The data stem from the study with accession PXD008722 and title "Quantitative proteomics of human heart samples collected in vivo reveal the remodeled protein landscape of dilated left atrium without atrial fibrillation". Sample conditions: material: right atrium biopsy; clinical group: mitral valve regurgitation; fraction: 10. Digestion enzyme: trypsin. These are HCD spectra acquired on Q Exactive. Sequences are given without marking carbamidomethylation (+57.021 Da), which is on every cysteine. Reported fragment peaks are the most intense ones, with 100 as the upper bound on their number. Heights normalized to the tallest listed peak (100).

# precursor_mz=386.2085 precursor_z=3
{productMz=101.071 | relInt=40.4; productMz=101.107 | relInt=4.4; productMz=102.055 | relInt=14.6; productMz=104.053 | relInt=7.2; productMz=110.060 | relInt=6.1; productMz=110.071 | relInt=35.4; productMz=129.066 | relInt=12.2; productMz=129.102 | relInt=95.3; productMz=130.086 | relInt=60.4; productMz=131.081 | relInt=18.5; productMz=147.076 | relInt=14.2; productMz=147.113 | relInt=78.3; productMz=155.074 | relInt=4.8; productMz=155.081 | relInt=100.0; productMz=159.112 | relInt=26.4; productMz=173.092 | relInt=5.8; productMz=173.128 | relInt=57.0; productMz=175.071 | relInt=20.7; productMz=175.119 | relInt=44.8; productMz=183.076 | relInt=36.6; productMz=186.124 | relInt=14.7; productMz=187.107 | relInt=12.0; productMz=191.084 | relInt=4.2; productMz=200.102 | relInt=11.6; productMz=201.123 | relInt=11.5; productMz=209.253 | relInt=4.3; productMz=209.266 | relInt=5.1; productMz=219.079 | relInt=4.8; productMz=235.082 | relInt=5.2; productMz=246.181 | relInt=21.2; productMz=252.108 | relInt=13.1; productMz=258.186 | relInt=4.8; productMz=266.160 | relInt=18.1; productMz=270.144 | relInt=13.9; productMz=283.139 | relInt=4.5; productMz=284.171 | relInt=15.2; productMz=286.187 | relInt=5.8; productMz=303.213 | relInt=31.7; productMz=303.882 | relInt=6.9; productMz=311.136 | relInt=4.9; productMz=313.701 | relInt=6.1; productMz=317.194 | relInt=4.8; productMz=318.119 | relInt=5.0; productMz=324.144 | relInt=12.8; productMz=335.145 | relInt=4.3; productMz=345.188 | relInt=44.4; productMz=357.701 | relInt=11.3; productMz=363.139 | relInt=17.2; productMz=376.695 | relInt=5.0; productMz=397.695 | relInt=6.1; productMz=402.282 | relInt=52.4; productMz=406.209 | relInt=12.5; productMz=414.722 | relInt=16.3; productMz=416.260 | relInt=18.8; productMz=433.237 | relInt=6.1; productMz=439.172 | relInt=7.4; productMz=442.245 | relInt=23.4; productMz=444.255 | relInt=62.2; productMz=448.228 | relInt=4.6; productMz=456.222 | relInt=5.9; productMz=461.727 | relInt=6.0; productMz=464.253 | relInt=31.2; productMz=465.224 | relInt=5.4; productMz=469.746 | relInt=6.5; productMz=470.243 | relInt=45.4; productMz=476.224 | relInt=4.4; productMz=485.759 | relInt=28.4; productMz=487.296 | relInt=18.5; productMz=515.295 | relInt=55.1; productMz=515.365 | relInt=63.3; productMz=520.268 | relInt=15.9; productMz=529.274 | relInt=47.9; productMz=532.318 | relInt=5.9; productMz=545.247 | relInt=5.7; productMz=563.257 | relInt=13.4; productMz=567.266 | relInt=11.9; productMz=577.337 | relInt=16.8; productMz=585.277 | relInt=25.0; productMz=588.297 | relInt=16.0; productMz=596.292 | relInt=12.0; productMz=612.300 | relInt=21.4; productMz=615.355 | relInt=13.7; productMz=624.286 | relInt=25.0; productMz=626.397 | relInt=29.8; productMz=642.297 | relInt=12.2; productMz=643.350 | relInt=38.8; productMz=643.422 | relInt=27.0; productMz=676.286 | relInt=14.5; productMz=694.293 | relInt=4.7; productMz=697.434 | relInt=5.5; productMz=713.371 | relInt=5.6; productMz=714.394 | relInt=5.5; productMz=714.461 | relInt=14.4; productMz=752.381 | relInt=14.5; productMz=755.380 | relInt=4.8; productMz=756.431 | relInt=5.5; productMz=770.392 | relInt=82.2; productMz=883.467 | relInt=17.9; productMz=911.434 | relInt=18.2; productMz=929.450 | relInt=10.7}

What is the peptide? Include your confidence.
VSSLGKDWHK
Confidence in the match: very high, 99%

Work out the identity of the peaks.
147.113: y_1; 284.171: y_2; 585.277: y_4; 713.371: y_5; 770.392: y_6; 883.467: y_7; 442.245: y_7²⁺; 485.759: y_8²⁺; 529.274: y_9²⁺; 187.107: b_2; 129.102: y_1-H2O; 130.086: y_1-NH3; 266.160: y_2-H2O; 567.266: y_4-H2O; 752.381: y_6-H2O; 376.695: y_6-H2O²⁺; 433.237: y_7-H2O²⁺; 520.268: y_9-H2O²⁺; 159.112: a_2; 439.172: internal-DWH; 101.107: Imm-K; 110.071: Imm-H
Further peaks fit a co-eluting peptide: RSTVAQLVKR/3 at m/z 386.58, with 175.119: y_1; 303.213: y_2; 345.188: b_3; 402.282: y_3; 444.255: b_4; 515.295: b_5; 515.365: y_4; 643.350: b_6; 643.422: y_5; 714.461: y_6; 756.431: b_7